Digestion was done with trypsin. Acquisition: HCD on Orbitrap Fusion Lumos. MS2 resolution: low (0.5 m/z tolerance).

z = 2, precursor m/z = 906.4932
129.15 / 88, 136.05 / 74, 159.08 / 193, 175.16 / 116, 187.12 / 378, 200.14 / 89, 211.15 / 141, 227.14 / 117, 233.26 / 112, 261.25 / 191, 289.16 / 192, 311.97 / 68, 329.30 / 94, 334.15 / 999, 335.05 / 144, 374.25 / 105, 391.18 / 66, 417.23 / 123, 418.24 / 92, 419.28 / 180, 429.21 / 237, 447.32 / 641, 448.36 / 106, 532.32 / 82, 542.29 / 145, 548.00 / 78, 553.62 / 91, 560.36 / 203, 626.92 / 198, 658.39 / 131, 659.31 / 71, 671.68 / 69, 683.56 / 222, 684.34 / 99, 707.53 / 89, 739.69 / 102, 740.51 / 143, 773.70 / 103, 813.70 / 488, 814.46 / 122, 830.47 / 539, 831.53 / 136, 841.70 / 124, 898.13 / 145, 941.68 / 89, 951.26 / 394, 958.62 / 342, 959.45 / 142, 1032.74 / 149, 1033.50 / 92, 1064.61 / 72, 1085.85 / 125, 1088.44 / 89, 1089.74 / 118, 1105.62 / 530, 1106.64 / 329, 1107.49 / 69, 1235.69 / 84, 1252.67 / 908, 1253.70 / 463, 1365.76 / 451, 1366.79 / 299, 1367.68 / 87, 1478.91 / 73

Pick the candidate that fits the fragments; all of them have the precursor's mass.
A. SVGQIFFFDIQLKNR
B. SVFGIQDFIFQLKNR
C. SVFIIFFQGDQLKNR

Which one? C, SVFIIFFQGDQLKNR.

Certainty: very high
Interpreted peaks: y1 (175.16), y2 (289.16), y3 (417.23), y5 (658.39), y7 (830.47), y8 (958.62), y9 (1105.62), y10 (1252.67), y10^2 (626.92), y11 (1365.76), y11^2 (683.56), y12 (1478.91), y13^2 (813.70), b2 (187.12), b3 (334.15), b4 (447.32), b5 (560.36), b6 (707.53), y10-NH3 (1235.69), b4-H2O (429.21), b5-H2O (542.29), a2 (159.08), a4 (419.28), a5 (532.32), b4 isotope (448.36), y5 isotope (659.31), y7 isotope (831.53), y8 isotope (959.45), y9 isotope (1106.64), y10 isotope (1253.70), y11 isotope (1366.79)